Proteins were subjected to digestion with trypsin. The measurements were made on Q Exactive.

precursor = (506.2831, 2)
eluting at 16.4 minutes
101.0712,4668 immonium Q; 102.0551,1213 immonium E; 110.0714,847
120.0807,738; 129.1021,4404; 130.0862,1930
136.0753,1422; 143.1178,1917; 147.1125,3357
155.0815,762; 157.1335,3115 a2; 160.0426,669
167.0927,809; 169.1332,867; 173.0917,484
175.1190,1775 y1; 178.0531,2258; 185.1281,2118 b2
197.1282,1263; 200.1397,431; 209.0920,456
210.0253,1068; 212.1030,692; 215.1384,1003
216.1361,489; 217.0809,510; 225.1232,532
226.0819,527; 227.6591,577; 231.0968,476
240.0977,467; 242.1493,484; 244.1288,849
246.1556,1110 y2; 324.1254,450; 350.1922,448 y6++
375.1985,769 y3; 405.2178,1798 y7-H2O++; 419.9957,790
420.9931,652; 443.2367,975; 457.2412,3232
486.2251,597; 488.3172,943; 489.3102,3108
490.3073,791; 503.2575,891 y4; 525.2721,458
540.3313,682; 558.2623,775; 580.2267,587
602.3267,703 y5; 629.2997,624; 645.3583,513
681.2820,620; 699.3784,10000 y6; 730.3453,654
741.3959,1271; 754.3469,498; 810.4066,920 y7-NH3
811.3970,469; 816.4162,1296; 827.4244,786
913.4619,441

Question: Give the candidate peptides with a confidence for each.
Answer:
1) ALQPVQEAR | confident, 99%

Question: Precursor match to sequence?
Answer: A theoretical m/z of 506.2827 puts the error at +0.7 ppm.

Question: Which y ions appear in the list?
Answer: y1, y2, y3, y4, y5 and y6.